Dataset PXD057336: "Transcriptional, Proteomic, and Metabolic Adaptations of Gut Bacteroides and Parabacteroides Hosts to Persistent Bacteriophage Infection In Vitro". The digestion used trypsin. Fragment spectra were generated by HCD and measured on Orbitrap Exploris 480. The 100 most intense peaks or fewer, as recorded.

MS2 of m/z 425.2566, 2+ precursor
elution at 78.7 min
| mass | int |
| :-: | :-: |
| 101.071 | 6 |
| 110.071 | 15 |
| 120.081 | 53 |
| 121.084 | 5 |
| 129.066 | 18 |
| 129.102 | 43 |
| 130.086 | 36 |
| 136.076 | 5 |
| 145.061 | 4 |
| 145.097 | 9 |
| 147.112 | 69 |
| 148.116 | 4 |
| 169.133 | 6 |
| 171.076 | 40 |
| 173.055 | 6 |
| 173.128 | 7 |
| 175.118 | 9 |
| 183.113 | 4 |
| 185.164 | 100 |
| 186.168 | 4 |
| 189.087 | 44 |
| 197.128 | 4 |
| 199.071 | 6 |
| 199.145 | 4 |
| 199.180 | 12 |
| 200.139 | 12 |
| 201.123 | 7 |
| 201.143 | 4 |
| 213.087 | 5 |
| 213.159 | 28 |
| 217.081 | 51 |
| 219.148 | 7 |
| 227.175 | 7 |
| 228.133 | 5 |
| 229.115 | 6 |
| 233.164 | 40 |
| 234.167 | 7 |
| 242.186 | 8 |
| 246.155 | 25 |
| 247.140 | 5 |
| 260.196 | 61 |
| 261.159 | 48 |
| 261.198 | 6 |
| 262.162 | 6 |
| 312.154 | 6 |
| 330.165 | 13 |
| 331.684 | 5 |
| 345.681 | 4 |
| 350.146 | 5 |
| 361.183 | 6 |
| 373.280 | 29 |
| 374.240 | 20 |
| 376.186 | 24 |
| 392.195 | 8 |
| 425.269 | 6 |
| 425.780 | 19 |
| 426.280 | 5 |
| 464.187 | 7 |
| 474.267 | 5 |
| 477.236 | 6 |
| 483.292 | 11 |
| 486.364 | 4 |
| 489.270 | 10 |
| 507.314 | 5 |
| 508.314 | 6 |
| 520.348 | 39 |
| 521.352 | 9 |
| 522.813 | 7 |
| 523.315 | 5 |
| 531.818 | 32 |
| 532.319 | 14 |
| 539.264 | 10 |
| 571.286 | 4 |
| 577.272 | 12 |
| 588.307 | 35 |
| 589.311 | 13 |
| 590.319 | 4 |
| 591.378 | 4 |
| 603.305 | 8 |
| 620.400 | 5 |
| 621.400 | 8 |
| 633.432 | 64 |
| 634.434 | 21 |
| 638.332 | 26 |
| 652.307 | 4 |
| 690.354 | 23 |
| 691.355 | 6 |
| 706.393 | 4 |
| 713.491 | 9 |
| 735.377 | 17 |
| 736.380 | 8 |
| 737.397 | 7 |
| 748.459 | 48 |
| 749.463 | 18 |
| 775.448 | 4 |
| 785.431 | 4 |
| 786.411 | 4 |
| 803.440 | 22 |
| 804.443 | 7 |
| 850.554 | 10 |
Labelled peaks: 147.112 (y1), 260.196 (y2), 373.280 (y3), 520.348 (y4), 633.432 (y5), 748.459 (y6), 217.081 (b2), 330.165 (b3), 477.236 (b4), 129.102 (y1-H2O), 130.086 (y1-NH3), 242.186 (y2-H2O), 199.071 (b2-H2O), 312.154 (b3-H2O), 189.087 (a2), 374.240 (int LFI), 376.186 (int DLF), 489.270 (int DLFI), 120.081 (immonium F), 121.084 (immonium F iso1), 148.116 (y1 iso1), 261.198 (y2 iso1), 521.352 (y4 iso1), 634.434 (y5 iso1), 749.463 (y6 iso1)
Proposed peptide: TDLFILK [0.99]
Mods: none | Molecular formula: C41H68N8O11 | Mass error: -2.5 ppm | Matched intensity: 44% | Backbone bonds with an ion: 6 of 6 | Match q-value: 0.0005 | Observed mass: 848.499 Da | Order not fixed by the main ion series: none